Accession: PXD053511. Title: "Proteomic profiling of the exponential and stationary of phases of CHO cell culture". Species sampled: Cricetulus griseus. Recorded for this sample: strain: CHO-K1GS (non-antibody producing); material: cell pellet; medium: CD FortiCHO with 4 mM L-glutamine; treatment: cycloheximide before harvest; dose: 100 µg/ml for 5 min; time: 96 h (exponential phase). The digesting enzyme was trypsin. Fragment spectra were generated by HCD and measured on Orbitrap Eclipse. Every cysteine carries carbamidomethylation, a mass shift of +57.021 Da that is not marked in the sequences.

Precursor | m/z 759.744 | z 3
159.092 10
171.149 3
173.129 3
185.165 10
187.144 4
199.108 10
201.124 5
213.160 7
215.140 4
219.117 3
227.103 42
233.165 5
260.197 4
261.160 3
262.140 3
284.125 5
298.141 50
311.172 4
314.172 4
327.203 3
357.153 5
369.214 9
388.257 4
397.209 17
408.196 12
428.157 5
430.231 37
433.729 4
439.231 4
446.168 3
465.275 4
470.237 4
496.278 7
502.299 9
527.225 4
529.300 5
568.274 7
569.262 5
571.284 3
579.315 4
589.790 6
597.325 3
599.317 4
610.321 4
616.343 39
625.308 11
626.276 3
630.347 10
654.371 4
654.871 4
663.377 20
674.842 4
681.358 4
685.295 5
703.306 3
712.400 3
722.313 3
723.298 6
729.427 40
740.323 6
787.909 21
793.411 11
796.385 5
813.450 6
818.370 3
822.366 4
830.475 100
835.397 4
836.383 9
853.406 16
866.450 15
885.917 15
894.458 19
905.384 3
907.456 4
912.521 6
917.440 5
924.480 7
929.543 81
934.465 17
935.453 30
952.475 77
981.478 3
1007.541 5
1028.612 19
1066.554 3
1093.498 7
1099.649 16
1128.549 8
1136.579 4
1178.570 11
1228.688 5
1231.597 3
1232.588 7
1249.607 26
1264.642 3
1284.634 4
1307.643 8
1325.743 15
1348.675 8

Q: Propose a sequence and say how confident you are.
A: VLNGPEGEGVPEAVVTLNNQIK
Match probability: 0.99

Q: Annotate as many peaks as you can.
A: 260.197: y2 | 388.257: y3 | 502.299: y4 | 616.343: y5 | 729.427: y6 | 830.475: y7 | 929.543: y8 | 465.275: y8^2 | 1028.612: y9 | 1099.649: y10 | 1228.688: y11 | 1325.743: y12 | 663.377: y12^2 | 213.160: b2 | 327.203: b3 | 610.321: b6 | 796.385: b8 | 853.406: b9 | 952.475: b10 | 1178.570: b12 | 1249.607: b13 | 1348.675: b14 | 599.317: y5-NH3 | 712.400: y6-NH3 | 813.450: y7-NH3 | 912.521: y8-NH3 | 654.371: y12-H2O^2 | 835.397: b9-H2O | 836.383: b9-NH3 | 934.465: b10-H2O | 935.453: b10-NH3 | 1231.597: b13-H2O | 1232.588: b13-NH3 | 185.165: a2 | 924.480: a10 | 173.129: VT-CO internal | 187.144: TL-CO internal | 199.108: PE-CO internal | 201.124: VT internal | 215.140: TL internal | 227.103: PE internal | 284.125: GPE internal | 298.141: PEA internal | 357.153: NNQ internal | 397.209: VPEA internal | 470.237: LNNQ internal | 496.278: PEAVV internal | 569.262: PEGEGV internal | 597.325: PEAVVT internal | 654.871: y12-H2O^2 M+1
Likely also present: GDWSVGTPGGVQEITYTVPADK (3+, m/z 759.71): 262.140: y2 | 430.231: y4 | 446.168: b4 | 529.300: y5 | 630.347: y6 | 703.306: b7 | 793.411: y7 | 894.458: y8 | 1007.541: y9 | 1136.579: y10 | 1264.642: y11